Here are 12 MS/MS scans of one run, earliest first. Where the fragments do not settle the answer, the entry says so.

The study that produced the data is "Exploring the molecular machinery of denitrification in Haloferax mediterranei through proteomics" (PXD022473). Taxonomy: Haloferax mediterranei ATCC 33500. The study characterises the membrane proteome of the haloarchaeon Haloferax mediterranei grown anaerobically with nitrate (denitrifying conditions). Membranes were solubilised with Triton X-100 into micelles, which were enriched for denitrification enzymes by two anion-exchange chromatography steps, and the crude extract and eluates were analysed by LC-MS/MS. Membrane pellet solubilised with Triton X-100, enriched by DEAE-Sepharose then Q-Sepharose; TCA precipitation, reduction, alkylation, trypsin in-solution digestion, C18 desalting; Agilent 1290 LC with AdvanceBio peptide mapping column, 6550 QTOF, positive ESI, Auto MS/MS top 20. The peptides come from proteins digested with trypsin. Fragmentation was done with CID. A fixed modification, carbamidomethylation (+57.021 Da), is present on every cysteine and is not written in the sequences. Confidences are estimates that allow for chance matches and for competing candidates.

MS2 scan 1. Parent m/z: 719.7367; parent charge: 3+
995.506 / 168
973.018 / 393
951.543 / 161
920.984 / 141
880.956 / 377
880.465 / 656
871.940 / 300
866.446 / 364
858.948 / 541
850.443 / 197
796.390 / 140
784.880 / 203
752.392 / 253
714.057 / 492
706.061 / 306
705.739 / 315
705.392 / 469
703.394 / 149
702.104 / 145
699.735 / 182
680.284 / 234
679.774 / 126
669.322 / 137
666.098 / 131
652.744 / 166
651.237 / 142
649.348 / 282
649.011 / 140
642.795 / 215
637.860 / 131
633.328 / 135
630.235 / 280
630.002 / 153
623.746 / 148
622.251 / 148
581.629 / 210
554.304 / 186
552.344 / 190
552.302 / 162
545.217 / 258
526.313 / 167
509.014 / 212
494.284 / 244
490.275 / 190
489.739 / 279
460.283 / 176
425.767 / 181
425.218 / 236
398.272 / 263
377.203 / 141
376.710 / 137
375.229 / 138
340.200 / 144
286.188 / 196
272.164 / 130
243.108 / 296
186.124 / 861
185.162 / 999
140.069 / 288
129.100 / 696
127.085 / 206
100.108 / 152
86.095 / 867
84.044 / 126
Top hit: unidentified

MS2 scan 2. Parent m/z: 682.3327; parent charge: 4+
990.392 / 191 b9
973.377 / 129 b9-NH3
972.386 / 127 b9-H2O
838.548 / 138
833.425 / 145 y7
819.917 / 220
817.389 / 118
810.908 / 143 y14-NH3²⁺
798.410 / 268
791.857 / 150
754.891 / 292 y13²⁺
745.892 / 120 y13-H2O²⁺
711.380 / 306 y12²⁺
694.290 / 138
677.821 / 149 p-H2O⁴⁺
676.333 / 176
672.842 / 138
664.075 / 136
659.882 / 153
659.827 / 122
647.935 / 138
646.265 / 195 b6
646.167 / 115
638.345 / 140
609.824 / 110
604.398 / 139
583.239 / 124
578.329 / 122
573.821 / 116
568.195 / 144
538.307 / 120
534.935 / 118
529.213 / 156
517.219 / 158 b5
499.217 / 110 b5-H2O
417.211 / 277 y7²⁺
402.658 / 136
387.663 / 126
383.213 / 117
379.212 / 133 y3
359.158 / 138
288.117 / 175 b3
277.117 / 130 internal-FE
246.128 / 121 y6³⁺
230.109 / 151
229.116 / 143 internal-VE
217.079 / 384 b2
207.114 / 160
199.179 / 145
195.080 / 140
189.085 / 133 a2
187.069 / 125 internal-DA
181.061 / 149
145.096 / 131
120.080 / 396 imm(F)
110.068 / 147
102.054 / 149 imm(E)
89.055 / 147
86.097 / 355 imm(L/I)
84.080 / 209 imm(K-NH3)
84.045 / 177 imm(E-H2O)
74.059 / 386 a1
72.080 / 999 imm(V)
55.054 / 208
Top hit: TDATQEQTDVESFEALKPK(carb)ADGFR, 40%

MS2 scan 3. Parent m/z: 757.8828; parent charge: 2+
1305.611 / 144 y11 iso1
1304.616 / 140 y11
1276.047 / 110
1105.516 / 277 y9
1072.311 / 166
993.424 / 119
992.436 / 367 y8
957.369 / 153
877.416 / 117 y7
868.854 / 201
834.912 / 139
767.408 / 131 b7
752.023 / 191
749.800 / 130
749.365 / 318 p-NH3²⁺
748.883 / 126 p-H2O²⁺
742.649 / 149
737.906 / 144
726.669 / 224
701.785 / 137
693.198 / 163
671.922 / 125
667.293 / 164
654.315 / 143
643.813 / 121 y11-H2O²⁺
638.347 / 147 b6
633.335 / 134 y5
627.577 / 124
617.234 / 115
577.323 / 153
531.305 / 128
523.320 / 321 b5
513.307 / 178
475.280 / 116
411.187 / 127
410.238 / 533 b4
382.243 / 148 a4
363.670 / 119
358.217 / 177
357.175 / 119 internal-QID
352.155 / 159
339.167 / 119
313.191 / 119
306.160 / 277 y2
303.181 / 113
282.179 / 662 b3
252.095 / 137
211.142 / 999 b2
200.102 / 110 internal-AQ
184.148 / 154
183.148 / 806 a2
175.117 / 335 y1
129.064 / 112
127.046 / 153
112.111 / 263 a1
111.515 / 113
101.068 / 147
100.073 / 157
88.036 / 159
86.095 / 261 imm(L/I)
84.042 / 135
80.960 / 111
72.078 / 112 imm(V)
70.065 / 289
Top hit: (+26)-LAAQIDEDDLVMR, 90%
Mass error: +4.2 ppm | Matched intensity: 54%

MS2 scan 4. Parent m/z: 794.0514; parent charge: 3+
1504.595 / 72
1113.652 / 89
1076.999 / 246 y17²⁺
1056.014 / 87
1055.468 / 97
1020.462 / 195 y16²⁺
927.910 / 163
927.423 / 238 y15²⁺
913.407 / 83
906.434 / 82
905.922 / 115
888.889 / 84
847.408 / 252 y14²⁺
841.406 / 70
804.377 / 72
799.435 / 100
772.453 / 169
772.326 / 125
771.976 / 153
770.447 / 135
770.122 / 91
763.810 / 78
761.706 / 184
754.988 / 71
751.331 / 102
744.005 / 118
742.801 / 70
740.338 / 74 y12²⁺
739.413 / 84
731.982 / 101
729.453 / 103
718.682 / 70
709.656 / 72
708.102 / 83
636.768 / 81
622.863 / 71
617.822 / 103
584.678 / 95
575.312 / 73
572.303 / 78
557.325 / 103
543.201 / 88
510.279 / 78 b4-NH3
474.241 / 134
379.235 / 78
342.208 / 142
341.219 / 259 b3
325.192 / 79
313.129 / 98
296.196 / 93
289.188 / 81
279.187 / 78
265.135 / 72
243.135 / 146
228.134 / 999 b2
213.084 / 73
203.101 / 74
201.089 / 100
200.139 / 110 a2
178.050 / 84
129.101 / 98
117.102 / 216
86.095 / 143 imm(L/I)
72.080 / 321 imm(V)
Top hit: VQLWCTIGAEDEREAFEK(carb)R, 30%

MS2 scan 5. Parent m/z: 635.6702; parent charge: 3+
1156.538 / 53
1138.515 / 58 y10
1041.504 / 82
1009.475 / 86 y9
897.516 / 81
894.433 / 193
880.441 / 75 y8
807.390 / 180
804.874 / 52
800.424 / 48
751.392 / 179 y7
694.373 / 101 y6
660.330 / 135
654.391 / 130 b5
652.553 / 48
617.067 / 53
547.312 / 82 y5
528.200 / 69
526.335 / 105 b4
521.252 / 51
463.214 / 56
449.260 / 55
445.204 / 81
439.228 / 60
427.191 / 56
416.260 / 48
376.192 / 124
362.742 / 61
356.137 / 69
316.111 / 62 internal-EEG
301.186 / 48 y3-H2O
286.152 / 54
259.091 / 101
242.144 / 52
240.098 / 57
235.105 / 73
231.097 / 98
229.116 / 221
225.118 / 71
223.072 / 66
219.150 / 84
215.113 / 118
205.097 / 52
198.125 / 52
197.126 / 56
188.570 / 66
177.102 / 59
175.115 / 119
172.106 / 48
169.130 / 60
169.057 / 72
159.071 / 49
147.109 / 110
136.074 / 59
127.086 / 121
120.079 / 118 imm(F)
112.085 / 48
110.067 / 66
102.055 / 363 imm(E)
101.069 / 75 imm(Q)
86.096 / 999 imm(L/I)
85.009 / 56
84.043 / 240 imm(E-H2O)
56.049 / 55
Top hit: K(carb)LLQQLEEEGFVETAK, 65%; alternatively (carb)-KLLQQLEEEGFVETAK, 20%

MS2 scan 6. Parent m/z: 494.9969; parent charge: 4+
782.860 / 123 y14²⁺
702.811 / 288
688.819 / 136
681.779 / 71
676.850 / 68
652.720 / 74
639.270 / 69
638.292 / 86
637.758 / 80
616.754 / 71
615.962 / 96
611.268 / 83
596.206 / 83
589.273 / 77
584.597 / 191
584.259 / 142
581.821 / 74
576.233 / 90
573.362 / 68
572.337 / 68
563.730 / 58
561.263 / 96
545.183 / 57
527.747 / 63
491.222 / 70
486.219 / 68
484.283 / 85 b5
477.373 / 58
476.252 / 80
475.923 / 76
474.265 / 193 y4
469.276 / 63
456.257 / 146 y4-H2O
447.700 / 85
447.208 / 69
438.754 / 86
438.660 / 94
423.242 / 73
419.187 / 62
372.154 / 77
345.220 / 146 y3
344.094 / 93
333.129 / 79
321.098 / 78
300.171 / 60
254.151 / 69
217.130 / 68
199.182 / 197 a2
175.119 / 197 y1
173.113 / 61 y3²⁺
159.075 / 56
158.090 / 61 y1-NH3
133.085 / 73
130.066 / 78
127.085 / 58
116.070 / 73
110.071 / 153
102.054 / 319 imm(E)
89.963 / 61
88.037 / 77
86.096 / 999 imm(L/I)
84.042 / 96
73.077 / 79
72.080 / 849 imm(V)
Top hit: LLGEAIEEIDPGEVEAVR with a potassium ion in place of a proton (+37.956 Da) (unlocalised), 40%

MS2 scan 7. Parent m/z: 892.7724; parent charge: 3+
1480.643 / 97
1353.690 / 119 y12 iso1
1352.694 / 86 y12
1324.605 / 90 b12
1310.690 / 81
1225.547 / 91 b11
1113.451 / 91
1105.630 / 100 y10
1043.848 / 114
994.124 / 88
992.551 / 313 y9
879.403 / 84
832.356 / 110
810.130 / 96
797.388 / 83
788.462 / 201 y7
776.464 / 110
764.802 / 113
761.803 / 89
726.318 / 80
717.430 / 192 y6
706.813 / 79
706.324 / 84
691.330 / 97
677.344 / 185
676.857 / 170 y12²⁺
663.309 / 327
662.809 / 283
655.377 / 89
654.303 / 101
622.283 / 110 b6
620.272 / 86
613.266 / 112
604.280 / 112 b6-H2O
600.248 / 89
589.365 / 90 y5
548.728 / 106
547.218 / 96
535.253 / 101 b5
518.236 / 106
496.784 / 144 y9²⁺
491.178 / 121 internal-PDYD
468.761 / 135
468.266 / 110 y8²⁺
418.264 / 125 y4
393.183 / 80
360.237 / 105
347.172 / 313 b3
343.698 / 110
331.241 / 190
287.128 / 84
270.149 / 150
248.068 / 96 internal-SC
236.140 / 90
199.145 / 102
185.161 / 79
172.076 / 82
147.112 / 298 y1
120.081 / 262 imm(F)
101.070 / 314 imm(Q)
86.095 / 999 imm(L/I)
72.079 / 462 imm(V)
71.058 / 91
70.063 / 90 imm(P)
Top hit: FAQSTSPDYDLVSCIGFAQK(carb)SALK, 90%
Chemical formula: C118H182N30O39S | Mass error: +2.0 ppm | Matched intensity: 54%

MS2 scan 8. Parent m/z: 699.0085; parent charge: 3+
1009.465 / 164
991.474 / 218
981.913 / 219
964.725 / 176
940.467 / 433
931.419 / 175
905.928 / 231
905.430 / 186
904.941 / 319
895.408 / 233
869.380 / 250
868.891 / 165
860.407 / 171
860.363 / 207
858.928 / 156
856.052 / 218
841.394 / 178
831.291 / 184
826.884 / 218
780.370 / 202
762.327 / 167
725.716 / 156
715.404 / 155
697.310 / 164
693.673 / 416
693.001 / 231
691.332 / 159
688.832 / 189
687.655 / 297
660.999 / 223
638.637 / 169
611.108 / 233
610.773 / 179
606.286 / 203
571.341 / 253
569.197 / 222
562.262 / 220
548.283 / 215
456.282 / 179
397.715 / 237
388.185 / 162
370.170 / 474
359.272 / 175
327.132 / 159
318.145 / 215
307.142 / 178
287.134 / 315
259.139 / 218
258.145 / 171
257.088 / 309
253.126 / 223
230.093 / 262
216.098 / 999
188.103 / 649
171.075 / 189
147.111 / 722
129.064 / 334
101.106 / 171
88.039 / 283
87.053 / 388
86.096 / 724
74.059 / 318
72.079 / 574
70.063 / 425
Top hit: unknown

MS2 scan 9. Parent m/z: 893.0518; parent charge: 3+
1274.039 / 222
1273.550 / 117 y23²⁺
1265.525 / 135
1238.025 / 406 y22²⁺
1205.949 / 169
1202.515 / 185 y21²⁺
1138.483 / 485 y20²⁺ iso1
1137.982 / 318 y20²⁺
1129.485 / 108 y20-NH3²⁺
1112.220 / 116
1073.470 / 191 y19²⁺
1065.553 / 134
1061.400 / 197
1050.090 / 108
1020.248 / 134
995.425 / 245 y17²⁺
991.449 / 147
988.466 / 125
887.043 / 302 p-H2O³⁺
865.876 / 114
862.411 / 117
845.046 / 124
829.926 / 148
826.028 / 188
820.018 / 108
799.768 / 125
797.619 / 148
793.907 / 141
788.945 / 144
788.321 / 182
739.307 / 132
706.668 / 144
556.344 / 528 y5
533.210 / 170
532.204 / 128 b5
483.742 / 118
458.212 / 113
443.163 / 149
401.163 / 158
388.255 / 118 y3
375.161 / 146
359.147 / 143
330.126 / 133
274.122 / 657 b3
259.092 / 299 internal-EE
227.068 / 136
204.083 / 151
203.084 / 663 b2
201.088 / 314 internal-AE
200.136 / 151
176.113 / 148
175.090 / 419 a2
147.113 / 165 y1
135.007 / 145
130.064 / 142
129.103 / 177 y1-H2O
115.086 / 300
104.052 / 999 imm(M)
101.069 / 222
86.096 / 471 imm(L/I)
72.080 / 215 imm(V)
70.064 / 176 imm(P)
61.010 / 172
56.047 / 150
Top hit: MAAEEGVEMLVDYVDSDNDPALQK with a calcium ion in place of two protons (+37.947 Da); the site is not settled, 40%

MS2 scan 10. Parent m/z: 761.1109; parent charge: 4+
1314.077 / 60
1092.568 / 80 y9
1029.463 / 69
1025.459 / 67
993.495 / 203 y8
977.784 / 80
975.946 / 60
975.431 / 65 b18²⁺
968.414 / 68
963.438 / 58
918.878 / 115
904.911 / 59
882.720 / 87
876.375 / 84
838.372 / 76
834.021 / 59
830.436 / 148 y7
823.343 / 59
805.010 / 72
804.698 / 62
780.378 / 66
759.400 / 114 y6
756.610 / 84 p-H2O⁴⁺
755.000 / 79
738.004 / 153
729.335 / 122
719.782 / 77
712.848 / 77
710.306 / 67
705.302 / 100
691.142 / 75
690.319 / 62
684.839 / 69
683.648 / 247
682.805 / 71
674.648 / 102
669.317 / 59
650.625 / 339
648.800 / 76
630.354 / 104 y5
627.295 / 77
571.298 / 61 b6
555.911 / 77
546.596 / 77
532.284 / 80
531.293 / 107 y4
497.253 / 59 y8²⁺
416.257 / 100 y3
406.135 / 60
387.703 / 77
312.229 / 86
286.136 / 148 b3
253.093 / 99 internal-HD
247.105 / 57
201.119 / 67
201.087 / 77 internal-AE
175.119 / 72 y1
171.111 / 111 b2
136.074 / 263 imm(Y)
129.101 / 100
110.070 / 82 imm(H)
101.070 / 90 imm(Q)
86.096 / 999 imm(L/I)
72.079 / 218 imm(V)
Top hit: IGDLATNLAQYAIDAEHDVYAEVDIQR plus a calcium ion in place of two protons (+37.947 Da), site not determined, 40%

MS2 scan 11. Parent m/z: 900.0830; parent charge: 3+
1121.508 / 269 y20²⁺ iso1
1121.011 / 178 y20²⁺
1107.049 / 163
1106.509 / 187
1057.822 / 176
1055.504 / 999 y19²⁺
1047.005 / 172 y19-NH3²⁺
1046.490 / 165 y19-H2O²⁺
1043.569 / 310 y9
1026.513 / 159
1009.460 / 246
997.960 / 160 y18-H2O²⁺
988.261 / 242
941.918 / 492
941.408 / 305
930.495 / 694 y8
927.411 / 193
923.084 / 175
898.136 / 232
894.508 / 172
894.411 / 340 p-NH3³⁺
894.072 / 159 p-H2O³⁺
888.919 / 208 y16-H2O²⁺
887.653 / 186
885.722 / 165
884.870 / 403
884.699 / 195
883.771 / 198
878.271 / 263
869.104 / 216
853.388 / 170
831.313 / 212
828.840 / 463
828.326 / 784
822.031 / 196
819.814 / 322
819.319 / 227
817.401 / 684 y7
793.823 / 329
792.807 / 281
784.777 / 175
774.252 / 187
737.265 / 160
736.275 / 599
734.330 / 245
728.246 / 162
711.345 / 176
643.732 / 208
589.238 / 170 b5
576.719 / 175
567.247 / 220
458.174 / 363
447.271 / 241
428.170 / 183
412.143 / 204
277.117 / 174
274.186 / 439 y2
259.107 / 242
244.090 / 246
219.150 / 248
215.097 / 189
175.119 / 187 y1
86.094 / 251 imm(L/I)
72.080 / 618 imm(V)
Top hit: VDENMPFAVEDADIAILDDALEVR + a calcium ion in place of two protons (+37.947 Da) (site open), 40%

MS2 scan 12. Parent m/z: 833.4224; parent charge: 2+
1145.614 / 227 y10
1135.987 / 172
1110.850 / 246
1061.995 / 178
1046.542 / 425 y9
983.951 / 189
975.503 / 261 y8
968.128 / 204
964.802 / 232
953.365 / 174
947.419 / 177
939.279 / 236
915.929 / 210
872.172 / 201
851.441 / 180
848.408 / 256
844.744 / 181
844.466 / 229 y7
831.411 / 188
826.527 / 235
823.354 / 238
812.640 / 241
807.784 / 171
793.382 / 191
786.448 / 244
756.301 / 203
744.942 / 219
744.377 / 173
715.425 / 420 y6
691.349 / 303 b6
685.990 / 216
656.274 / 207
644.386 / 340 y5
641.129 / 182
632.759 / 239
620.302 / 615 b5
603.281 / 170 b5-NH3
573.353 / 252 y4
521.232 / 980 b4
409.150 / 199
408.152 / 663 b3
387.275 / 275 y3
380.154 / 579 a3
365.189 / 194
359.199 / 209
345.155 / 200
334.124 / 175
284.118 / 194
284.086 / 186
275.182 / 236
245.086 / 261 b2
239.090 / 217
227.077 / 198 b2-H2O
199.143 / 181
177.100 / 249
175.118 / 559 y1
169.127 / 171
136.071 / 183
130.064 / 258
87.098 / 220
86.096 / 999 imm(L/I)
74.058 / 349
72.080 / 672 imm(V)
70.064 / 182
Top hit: (carb)-SNYLVAMEAAWLVR, 90%
Chemical formula: C75H116N20O21S | Mass error: -2.5 ppm | Matched intensity: 47%